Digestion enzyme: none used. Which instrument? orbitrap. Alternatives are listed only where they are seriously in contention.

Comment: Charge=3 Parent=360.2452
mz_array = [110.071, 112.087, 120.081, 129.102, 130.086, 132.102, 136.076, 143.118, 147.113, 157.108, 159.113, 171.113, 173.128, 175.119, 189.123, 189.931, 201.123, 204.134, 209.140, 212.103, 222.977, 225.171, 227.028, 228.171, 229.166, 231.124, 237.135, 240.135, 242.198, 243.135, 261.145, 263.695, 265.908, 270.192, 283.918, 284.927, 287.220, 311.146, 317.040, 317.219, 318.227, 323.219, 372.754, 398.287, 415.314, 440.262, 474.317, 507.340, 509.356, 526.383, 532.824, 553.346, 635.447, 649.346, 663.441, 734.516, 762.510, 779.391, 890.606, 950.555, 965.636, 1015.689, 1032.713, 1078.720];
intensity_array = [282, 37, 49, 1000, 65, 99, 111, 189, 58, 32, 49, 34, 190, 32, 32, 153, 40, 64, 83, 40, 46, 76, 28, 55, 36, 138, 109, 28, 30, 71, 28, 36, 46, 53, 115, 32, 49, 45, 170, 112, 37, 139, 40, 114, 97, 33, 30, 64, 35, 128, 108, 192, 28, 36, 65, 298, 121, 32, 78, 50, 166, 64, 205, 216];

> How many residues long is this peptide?
Length: 9 residues.

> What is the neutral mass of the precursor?
1077.714 Da, the result of (m/z minus 1.00728) times 3.

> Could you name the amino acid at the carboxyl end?
Leucine or isoleucine, written L/I.

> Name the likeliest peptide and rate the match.
RLKKHVKGL
Probability correct: 99%

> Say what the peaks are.
| m/z | ion |
|---|---|
| 734.516 | a6 |
| 110.071 | imm(H) |
| 1078.720 | parent |
| 553.346 | y5 |
| 323.219 | b5-H2O(2+) |
| 526.383 | b4 |
| 762.510 | b6 |
| 398.287 | b3 |
| 317.219 | y3 |
| 132.102 | y1 |
| 890.606 | b7 |
| 663.441 | b5 |
| 507.340 | LKKH internal |
| 270.192 | b2 |
| 159.113 | y3(2+) |
| 372.754 | b6-H2O(2+) |
| 112.087 | imm(R-NH3) |
| 263.695 | b4(2+) |
| 509.356 | b4-NH3 |
| 171.113 | y2-H2O |
| 189.123 | y2 |
| 474.317 | b8(2+) |
| 242.198 | a2 |
| 635.447 | a5 |

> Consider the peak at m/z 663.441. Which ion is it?
The peak at m/z 663.441 is assigned to b5, which represents the first 5 residues (RLKKH), charge 1+.

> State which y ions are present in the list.
y1, y2, y3 and y5.

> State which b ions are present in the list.
b2, b3, b4, b5, b6, b7 and b8.